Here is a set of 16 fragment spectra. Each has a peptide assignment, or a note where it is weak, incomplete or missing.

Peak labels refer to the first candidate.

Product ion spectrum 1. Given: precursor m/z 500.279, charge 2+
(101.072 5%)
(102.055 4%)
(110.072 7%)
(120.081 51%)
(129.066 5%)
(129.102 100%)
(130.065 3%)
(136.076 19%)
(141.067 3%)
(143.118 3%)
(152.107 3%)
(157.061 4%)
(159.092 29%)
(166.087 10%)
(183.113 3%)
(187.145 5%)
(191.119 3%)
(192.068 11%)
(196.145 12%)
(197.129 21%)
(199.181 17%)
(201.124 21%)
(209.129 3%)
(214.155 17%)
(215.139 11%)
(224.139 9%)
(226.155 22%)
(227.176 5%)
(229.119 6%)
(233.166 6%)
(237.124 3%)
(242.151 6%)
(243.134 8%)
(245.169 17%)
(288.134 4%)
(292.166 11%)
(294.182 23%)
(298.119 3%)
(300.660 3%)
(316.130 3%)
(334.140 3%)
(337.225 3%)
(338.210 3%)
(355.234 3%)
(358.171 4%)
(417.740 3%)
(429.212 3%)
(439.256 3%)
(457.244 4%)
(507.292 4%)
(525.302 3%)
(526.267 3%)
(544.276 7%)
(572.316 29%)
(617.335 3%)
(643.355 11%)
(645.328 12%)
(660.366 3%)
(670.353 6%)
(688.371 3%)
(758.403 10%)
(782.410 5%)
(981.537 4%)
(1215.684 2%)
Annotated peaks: {"101.072": "a1", "120.081": "immonium F", "136.076": "immonium Y", "166.087": "y1", "214.155": "a2", "224.139": "b2-H2O", "242.151": "b2", "294.182": "y2", "337.225": "b3-H2O", "338.210": "b3-NH3", "355.234": "b3", "417.740": "b7++", "439.256": "b4-NH3", "457.244": "y3", "525.302": "b5-H2O", "526.267": "y4-H2O", "544.276": "y4", "645.328": "y5", "688.371": "b6-H2O", "758.403": "y6"}
Putative peptide: QLLTSYKF [near certain, 98%]
PTMs: none
Matched intensity: 31%
From protein: Uncharacterized protein YxbC (yxbC, P46327)
Species: Bacillus subtilis
Neutral mass: 998.543 Da

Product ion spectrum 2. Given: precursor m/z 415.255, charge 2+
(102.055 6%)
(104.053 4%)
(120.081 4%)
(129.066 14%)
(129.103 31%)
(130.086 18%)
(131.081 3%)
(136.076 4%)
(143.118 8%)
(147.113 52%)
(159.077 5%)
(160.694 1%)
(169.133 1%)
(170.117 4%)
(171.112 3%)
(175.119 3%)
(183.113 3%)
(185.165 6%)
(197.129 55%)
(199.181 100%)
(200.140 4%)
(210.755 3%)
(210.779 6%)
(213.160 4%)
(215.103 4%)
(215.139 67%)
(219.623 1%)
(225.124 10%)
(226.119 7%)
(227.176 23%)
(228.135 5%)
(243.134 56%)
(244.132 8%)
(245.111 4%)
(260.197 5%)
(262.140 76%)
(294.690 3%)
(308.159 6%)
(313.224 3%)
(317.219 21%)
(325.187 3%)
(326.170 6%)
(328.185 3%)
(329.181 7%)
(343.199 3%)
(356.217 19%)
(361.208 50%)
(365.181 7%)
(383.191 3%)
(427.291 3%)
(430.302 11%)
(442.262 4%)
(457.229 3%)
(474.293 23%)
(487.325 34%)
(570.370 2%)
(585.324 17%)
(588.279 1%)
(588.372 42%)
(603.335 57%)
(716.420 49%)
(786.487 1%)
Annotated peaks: {"102.055": "immonium E", "129.103": "y1-H2O", "130.086": "y1-NH3", "147.113": "y1", "185.165": "int IV-CO", "199.181": "a2", "213.160": "int IV", "215.103": "int VD", "215.139": "int LE-CO", "225.124": "int LE-H2O", "227.176": "b2", "243.134": "int LE", "244.132": "y2-H2O", "245.111": "y2-NH3", "262.140": "y2", "328.185": "int IVD", "343.199": "y3-H2O", "356.217": "b3", "361.208": "y3", "457.229": "int EIVD", "474.293": "y4", "585.324": "y5-H2O", "603.335": "y5", "716.420": "y6"}
Putative peptide: ILEIVDK [near certain, 98%]
PTMs: none
Matched intensity: 70%
From protein: Cell division protein FtsZ (ftsZ, P17865)
Species: Bacillus subtilis
Neutral mass: 828.495 Da

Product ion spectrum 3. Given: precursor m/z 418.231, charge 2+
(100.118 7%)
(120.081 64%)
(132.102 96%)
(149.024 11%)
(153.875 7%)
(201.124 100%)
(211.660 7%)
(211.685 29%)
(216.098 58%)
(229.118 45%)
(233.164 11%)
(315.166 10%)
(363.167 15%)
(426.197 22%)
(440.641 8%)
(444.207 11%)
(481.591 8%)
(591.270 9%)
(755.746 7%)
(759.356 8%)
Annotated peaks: {"120.081": "immonium F", "132.102": "y1", "201.124": "a2", "216.098": "int SQ", "229.118": "b2", "363.167": "int SQF", "426.197": "b4-H2O", "444.207": "b4", "591.270": "b5"}
Putative peptide: DLSQFIL [likely, 75%]; none of these [long shot, 25%]
Neutral mass: 834.447 Da

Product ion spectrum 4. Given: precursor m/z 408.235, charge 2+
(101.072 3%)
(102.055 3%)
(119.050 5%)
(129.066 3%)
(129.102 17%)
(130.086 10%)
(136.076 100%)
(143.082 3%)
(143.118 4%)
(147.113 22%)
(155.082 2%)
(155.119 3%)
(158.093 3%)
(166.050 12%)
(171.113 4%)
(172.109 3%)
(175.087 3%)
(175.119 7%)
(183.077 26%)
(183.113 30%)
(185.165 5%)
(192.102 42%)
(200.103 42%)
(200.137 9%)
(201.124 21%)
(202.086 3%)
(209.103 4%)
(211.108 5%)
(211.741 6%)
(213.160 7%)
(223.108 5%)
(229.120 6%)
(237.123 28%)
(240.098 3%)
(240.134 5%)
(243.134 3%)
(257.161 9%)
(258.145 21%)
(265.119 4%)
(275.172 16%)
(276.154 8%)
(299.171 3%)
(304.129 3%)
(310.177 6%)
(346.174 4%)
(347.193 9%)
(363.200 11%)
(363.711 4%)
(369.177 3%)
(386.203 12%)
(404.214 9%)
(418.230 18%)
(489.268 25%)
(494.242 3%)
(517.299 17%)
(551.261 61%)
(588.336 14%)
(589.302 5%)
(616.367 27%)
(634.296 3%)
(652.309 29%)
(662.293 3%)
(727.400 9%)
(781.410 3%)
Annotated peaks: {"101.072": "immonium Q", "102.055": "immonium E", "129.102": "y1-H2O", "130.086": "y1-NH3", "147.113": "y1", "172.109": "a2", "183.077": "b2-NH3", "200.103": "b2", "257.161": "y2-H2O", "258.145": "y2-NH3", "275.172": "y2", "299.171": "b3", "363.711": "y6-H2O++", "386.203": "y3-H2O", "404.214": "y3", "517.299": "y4", "616.367": "y5", "727.400": "y6-NH3"}
Putative peptide: AQVLEQK [very likely, 85%]; none of these [long shot, 15%]
PTMs: none
Matched intensity: 32%
From protein: Glycine--tRNA ligase beta subunit (glyS, P54381)
Species: Bacillus subtilis
Neutral mass: 814.455 Da

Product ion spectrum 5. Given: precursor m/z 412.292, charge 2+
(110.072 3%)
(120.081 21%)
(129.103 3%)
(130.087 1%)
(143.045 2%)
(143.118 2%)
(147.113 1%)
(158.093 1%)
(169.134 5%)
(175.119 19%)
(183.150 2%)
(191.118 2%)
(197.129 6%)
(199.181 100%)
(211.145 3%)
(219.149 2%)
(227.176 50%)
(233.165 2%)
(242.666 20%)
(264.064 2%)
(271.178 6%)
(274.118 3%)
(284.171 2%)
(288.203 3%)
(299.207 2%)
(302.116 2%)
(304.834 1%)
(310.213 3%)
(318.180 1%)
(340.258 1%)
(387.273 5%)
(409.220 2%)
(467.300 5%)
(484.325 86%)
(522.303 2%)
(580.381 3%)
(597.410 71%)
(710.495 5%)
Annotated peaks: {"158.093": "y1-NH3", "169.134": "int PV-CO", "175.119": "y1", "183.150": "int LP-CO", "197.129": "int PV", "199.181": "a2", "211.145": "int LP", "227.176": "b2", "242.666": "y4++", "271.178": "y2-NH3", "288.203": "y2", "299.207": "y5++", "310.213": "int LPV", "340.258": "b3", "387.273": "y3", "467.300": "y4-NH3", "484.325": "y4", "580.381": "y5-NH3", "597.410": "y5", "710.495": "y6"}
Putative peptide: LILPVLR [very likely, 95%]
PTMs: none
Matched intensity: 88%
From protein: Putative rRNA methyltransferase YqxC (yqxC, P19672)
Species: Bacillus subtilis
Neutral mass: 822.569 Da

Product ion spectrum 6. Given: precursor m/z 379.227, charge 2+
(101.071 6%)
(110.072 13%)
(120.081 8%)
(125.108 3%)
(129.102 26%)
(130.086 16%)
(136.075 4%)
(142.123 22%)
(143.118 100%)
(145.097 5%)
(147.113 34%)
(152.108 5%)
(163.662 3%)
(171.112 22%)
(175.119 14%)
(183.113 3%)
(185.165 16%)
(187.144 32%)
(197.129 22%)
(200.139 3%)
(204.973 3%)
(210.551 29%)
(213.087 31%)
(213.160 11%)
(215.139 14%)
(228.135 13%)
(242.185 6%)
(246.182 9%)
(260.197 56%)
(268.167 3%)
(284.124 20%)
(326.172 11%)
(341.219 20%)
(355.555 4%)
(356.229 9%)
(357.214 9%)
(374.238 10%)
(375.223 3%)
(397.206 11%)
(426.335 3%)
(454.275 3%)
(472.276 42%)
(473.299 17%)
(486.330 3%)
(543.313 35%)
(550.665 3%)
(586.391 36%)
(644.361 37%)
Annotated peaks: {"129.102": "y1-H2O", "130.086": "y1-NH3", "147.113": "y1", "187.144": "a2", "197.129": "b2-H2O", "215.139": "b2", "242.185": "y2-H2O", "260.197": "y2", "268.167": "b3-H2O", "284.124": "int APD", "326.172": "int PDL", "357.214": "y3-H2O", "375.223": "y3", "397.206": "int APDL", "472.276": "y4", "543.313": "y5", "644.361": "y6"}
Putative peptide: ITAPDLK [near certain, 98%]
PTMs: none
Matched intensity: 47%
From protein: Acetyl-coenzyme A carboxylase carboxyl transferase subunit alpha (accA, O34847)
Species: Bacillus subtilis
Neutral mass: 756.439 Da

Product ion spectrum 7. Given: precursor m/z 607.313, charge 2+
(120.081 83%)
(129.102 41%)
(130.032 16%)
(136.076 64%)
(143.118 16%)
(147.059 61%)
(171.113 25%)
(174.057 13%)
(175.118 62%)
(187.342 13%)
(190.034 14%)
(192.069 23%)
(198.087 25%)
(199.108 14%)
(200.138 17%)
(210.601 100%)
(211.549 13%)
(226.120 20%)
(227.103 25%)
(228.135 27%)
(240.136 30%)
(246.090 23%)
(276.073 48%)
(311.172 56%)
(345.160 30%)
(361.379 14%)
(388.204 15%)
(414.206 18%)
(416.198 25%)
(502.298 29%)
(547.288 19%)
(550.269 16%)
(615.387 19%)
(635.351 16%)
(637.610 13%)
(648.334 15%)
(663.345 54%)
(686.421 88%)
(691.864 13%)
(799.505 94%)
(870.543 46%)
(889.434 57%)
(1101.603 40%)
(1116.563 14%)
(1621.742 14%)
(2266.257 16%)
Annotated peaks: nothing assigned
Putative peptide: no peptide assigned
Neutral mass: 1212.611 Da

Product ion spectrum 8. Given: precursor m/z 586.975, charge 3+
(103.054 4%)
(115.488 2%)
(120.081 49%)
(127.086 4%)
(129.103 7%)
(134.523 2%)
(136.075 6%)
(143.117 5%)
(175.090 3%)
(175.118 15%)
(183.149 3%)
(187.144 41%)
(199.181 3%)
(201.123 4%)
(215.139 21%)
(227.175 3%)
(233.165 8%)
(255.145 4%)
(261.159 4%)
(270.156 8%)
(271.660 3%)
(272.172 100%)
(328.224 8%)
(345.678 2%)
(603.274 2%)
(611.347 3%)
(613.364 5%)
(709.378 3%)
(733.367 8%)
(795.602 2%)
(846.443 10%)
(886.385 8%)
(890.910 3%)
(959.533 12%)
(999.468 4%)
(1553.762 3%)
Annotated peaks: {"120.081": "immonium F", "175.118": "y1", "227.175": "int II", "233.165": "int LF-CO", "255.145": "y2-NH3", "261.159": "int LF", "272.172": "y2", "603.274": "b5", "613.364": "y5", "886.385": "b8", "999.468": "b9"}
Putative peptide: DMKDLPDALFIIDPR [very likely, 90%]
PTMs: none
Matched intensity: 54%
From protein: Small ribosomal subunit protein uS2 (rpsB, P21464)
Species: Bacillus subtilis
Neutral mass: 1757.903 Da

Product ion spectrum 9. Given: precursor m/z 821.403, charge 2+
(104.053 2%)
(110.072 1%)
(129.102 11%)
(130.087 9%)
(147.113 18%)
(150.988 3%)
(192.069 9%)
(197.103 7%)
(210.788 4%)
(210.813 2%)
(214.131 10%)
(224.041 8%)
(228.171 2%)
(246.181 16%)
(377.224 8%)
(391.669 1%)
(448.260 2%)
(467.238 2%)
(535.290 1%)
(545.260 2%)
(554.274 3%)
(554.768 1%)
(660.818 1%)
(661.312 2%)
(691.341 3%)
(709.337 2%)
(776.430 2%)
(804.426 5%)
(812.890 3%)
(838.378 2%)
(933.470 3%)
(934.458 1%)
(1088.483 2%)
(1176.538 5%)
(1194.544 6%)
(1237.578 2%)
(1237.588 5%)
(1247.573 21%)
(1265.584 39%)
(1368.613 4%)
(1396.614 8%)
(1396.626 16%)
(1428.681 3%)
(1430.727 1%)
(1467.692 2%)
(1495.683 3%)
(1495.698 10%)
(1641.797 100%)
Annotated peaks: {"104.053": "immonium M", "110.072": "immonium H", "129.102": "y1-H2O", "130.087": "y1-NH3", "147.113": "y1", "197.103": "b2-NH3", "214.131": "b2", "228.171": "y2-H2O", "246.181": "y2", "377.224": "y3", "448.260": "y4", "467.238": "b8++", "535.290": "y5", "545.260": "b9-H2O++", "691.341": "b6", "709.337": "y6", "776.430": "a7", "804.426": "b7", "812.890": "parent-NH3++", "838.378": "y7", "933.470": "b8", "1176.538": "b10-H2O", "1194.544": "b10", "1237.588": "a11", "1247.573": "b11-H2O", "1265.584": "b11", "1396.626": "b12", "1428.681": "y12", "1467.692": "a13", "1495.698": "b13", "1641.797": "parent"}
Putative peptide: GRPGWHIEC[+71.0371]SAMVK [very likely, 90%]
From protein: Cysteine--tRNA ligase (cysS, Q06752)
Species: Bacillus subtilis
Neutral mass: 1640.791 Da

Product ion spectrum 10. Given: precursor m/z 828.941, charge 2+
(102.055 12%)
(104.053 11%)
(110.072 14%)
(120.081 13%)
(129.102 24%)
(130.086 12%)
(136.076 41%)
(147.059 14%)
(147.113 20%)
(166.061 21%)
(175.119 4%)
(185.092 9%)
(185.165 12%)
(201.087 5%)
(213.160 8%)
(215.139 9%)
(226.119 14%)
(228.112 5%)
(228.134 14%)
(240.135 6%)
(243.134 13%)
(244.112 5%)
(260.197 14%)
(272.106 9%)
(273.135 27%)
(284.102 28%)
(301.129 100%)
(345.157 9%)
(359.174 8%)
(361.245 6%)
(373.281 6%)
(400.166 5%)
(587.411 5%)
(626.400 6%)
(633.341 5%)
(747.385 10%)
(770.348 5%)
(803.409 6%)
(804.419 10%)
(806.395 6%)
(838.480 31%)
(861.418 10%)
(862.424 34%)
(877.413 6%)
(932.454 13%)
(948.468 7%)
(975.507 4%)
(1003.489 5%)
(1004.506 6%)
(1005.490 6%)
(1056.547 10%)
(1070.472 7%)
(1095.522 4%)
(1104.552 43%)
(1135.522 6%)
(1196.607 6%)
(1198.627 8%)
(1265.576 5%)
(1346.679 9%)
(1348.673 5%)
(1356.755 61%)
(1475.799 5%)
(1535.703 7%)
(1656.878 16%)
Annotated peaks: {"110.072": "immonium H", "129.102": "y1-H2O", "130.086": "y1-NH3", "136.076": "immonium Y", "147.113": "y1", "260.197": "y2", "273.135": "a2", "301.129": "b2", "361.245": "y3", "400.166": "int PC[+71.0371]Q", "587.411": "y5", "1070.472": "b9", "1356.755": "y12", "1475.799": "y13-H2O", "1656.878": "parent"}
Putative peptide: YHPC[+71.0371]QALADLLTIK [very likely, 90%]
From protein: Ornithine carbamoyltransferase (argF, P18186)
Species: Bacillus subtilis
Neutral mass: 1655.867 Da

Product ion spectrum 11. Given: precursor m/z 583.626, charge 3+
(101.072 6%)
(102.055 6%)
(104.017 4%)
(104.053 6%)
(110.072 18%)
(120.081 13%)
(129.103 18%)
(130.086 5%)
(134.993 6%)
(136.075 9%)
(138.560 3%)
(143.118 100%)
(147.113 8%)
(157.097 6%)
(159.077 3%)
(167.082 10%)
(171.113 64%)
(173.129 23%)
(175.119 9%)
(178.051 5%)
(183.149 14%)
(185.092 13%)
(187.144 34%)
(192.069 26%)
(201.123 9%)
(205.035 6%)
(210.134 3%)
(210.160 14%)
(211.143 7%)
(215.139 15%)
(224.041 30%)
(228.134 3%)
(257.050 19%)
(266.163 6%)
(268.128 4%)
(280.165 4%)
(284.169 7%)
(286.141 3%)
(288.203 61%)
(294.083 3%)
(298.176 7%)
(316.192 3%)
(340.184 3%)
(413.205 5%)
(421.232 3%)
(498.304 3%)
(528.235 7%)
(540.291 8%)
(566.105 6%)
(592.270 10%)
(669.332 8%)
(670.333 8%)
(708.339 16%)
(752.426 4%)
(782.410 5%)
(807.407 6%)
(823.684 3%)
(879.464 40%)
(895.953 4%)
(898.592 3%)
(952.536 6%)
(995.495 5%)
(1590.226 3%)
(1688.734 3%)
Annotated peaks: {"102.055": "immonium E", "104.053": "immonium M", "110.072": "immonium H", "129.103": "y1-H2O", "130.086": "y1-NH3", "143.118": "a2", "147.113": "y1", "171.113": "b2", "266.163": "y2-H2O", "280.165": "int LPS-H2O", "284.169": "y2", "298.176": "int LPS", "413.205": "int PSLD", "421.232": "y3", "708.339": "y6", "807.407": "y7"}
Putative peptide: AVLPSLDDMVSAEHHK [very likely, 90%]
PTMs: none
Matched intensity: 36%
From protein: Protein YloV (yloV, O34751)
Species: Bacillus subtilis
Neutral mass: 1747.856 Da

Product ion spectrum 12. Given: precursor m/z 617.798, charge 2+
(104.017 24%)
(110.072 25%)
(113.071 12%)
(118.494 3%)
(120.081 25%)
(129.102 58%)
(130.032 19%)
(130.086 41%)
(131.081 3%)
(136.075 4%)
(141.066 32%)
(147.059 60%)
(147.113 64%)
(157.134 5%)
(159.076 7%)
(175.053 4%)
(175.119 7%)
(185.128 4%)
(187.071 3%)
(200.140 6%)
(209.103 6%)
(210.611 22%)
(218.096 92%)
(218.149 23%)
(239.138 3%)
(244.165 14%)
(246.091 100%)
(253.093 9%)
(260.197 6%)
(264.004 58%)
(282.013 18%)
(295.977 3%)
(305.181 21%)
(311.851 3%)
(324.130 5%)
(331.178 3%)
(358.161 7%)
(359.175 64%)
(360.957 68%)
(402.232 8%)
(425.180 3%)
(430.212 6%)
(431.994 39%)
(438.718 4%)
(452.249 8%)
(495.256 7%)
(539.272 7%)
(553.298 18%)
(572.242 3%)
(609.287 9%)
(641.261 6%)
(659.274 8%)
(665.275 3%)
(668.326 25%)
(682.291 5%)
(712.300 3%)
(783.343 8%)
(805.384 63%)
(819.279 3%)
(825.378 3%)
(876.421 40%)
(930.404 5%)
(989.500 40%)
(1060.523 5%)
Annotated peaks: {"110.072": "immonium H", "120.081": "immonium F", "129.102": "y1-H2O", "130.086": "y1-NH3", "131.081": "int SA-CO", "141.066": "int SA-H2O", "147.059": "a1", "147.113": "y1", "157.134": "int AL-CO", "159.076": "int SA", "185.128": "int AL", "200.140": "y2-H2O", "209.103": "int AH", "218.096": "a2", "218.149": "y2", "246.091": "b2", "253.093": "int HD", "305.181": "y3", "324.130": "int AHD", "331.178": "a3", "359.175": "b3", "425.180": "int AHDT", "430.212": "b4", "438.718": "y8++", "452.249": "y4", "495.256": "y9++", "553.298": "y5", "609.287": "parent-NH3++", "668.326": "y6", "682.291": "b6", "783.343": "b7", "805.384": "y7", "876.421": "y8", "930.404": "b8", "989.500": "y9"}
Putative peptide: C[+71.0371]ALAHDTFSAK [very likely, 90%]
From protein: Putative sugar phosphate isomerase YwlF (ywlF, P39156)
Species: Bacillus subtilis
Neutral mass: 1233.581 Da

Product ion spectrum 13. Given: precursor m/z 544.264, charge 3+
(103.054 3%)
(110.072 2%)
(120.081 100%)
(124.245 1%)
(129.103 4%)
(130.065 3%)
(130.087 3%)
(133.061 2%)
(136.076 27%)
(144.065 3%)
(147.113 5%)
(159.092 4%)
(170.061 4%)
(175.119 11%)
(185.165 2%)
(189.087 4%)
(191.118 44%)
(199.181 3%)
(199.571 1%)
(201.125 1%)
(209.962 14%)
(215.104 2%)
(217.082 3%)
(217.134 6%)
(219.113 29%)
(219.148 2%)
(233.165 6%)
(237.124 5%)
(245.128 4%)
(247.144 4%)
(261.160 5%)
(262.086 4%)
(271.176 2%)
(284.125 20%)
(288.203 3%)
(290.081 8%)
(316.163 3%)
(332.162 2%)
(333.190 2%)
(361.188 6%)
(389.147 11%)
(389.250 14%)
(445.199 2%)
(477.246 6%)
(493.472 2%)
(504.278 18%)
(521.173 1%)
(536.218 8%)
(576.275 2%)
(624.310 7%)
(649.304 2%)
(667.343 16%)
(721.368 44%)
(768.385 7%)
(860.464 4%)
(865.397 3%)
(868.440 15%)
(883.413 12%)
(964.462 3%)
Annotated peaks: {"120.081": "immonium F", "136.076": "immonium Y", "175.119": "y1", "189.087": "int DT-CO", "215.104": "int VD", "217.082": "int DT", "219.148": "int VF-CO", "233.165": "int FL-CO", "247.144": "int VF", "261.160": "int FL", "262.086": "a2", "271.176": "y2-NH3", "288.203": "y2", "290.081": "b2", "389.147": "b3", "389.250": "y3", "504.278": "y4", "536.218": "b4", "649.304": "b5", "667.343": "y5", "768.385": "y6", "865.397": "y7-H2O", "883.413": "y7"}
Putative peptide: DC[+71.0371]VFLVDTYDTLR [very likely, 90%]
From protein: Nicotinate phosphoribosyltransferase (pncB, O32090)
Species: Bacillus subtilis
Neutral mass: 1629.770 Da

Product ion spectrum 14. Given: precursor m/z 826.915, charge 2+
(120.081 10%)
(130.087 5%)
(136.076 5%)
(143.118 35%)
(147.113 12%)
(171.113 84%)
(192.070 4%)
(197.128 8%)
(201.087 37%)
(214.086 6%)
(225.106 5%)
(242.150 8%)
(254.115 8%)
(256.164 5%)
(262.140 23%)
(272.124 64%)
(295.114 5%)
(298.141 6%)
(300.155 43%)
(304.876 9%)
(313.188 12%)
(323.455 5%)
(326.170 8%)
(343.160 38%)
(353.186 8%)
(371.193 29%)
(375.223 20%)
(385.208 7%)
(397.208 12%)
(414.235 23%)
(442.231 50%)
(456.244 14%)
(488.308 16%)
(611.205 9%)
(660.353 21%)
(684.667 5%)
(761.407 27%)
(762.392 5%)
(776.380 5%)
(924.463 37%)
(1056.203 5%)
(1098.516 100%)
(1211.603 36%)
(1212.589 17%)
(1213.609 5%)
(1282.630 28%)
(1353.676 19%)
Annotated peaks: {"130.087": "y1-NH3", "136.076": "immonium Y", "143.118": "a2", "147.113": "y1", "171.113": "b2", "201.087": "int AE", "254.115": "int AEA-H2O", "256.164": "int AAI", "262.140": "y2", "272.124": "int AEA", "300.155": "b3", "343.160": "int AEAA", "353.186": "b4-H2O", "371.193": "b4", "375.223": "y3", "385.208": "int EAAI", "414.235": "a5", "442.231": "b5", "488.308": "y4", "660.353": "y6", "761.407": "y7", "924.463": "y8", "1098.516": "y9", "1211.603": "y10", "1282.630": "y11", "1353.676": "y12"}
Putative peptide: VAEAAIC[+71.0371]YTGDILDK [very likely, 90%]
From protein: Pyruvate carboxylase (pyc, Q9KWU4)
Species: Bacillus subtilis
Neutral mass: 1651.815 Da

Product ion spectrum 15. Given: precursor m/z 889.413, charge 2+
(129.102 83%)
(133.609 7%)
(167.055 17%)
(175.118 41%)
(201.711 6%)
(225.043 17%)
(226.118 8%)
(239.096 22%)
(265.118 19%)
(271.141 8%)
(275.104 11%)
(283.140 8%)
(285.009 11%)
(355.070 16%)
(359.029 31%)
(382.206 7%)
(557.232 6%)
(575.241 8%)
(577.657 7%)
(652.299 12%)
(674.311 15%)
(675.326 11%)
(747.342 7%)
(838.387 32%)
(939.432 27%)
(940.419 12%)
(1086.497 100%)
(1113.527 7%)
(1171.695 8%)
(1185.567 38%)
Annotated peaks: {"175.118": "y1", "265.118": "a2", "275.104": "b2-H2O", "575.241": "b5-H2O", "652.299": "y5", "674.311": "b6-H2O", "838.387": "y6", "939.432": "y7", "1086.497": "y8", "1185.567": "y9"}
Putative peptide: EYGDKVFTWAQYDR [very likely, 90%]
PTMs: none
Matched intensity: 50%
From protein: Isocitrate dehydrogenase [NADP] (icd, P39126)
Species: Bacillus subtilis
Neutral mass: 1776.811 Da

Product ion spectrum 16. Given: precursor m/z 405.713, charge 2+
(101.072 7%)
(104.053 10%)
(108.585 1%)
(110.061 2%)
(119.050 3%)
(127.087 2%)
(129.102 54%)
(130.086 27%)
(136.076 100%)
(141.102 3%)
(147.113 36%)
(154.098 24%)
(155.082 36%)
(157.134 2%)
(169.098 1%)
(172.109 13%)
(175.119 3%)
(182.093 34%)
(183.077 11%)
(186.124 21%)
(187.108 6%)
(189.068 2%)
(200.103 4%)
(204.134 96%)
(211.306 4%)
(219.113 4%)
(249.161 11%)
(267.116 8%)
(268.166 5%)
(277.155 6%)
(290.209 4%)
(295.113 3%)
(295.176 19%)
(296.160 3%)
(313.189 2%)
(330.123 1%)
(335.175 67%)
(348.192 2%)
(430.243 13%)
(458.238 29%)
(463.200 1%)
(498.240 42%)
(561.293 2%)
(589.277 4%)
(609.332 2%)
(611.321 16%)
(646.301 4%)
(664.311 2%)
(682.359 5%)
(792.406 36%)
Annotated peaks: {"101.072": "a1", "104.053": "immonium M", "129.102": "y1-H2O", "130.086": "y1-NH3", "136.076": "immonium Y", "147.113": "y1", "172.109": "a2", "182.093": "b2-H2O", "183.077": "b2-NH3", "186.124": "y2-H2O", "187.108": "y2-NH3", "189.068": "int MG", "200.103": "b2", "204.134": "y2", "249.161": "int LY-CO", "267.116": "int YM-CO", "277.155": "int LY", "295.113": "int YM", "295.176": "b3-H2O", "296.160": "b3-NH3", "313.189": "b3", "335.175": "y3", "348.192": "int ALY", "458.238": "b4-H2O", "498.240": "y4", "589.277": "b5-H2O", "611.321": "y5", "646.301": "b6-H2O", "664.311": "b6", "682.359": "y6"}
Putative peptide: QALYMGK [near certain, 99%]
PTMs: none
Matched intensity: 81%
From protein: 6-phosphogluconate dehydrogenase, NAD(+)-dependent, decarboxylating (gntZ, P12013)
Species: Bacillus subtilis
Neutral mass: 809.411 Da

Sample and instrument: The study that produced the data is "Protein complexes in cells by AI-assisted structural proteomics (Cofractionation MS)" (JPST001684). The sample material stems from Bacillus subtilis subsp. subtilis str. 168. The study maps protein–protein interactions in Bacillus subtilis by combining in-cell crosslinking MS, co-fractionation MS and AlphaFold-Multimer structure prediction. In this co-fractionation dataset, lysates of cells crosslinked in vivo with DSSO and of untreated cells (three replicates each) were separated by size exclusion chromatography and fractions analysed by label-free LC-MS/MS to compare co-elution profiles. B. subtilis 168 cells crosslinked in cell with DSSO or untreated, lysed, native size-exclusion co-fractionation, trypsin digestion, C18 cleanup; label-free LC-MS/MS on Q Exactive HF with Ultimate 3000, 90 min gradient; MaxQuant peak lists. Digestion was done with trypsin.